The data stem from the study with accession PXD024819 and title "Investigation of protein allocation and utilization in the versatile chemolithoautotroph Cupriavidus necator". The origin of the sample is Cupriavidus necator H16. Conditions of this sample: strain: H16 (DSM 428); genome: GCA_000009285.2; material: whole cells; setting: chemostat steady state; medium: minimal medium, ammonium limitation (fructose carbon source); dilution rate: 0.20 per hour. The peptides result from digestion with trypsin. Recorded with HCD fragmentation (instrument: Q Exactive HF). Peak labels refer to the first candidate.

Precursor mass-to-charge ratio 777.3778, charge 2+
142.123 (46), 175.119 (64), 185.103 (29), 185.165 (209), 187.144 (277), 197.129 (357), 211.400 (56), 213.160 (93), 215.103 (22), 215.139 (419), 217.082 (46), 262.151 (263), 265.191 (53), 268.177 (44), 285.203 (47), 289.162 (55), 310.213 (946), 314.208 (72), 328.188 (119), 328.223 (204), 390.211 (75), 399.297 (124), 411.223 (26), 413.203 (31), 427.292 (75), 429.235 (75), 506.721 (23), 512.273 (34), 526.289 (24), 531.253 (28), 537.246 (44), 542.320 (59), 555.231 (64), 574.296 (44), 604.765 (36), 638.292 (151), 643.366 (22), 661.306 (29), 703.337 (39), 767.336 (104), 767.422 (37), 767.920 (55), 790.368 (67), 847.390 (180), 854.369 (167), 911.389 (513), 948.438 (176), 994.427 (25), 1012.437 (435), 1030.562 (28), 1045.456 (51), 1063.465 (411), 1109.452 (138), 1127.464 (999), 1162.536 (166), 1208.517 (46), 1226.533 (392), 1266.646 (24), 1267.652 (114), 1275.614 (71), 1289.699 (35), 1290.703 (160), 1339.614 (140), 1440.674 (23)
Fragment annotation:
- y1 +R, 175.119
- y3 +GG, 289.162
- y4 +T, 390.211
- y5 +M(+15.99), 537.246
- y6 +T, 638.292
- y7 +E, 767.336
- y8 +S, 854.369
- y9 +G, 911.389
- y10 +T, 1012.437
- y10^2, 506.721
- y11 +D, 1127.464
- y12 +V, 1226.533
- y13 +L, 1339.614
- y14 +T, 1440.674
- b2 +IT, 215.139
- b3 +L, 328.223
- b4 +V, 427.292
- b5 +D, 542.320
- b6 +T, 643.366
- y6-CH4SO, 574.296
- y7-CH4SO, 703.337
- y8-CH4SO, 790.368
- y9-CH4SO, 847.390
- y10-CH4SO, 948.438
- y10-H2O, 994.427
- y11-CH4SO, 1063.465
- y11-H2O, 1109.452
- y11-H2O^2, 555.231
- y12-CH4SO, 1162.536
- y12-H2O, 1208.517
- y12-H2O^2, 604.765
- y13-CH4SO, 1275.614
- y13-H2O^2, 661.306
- b2-H2O, 197.129
- b3-H2O, 310.213
- a2, 187.144
- a4, 399.297
- int LV-CO, 185.165
- int LV, 213.160
- int VD, 215.103
- int DT, 217.082
- int TLV, 314.208
- int LVD, 328.188
- int TLVD, 429.235
ID: ITLVDTGSETM(+15.99)TGGR
Confidence: confident
Modified residues: oxidation on M11
Calculated mass: 1552.7403 Da
Mass error: +0.5 ppm
Bonds covered: 13 of 14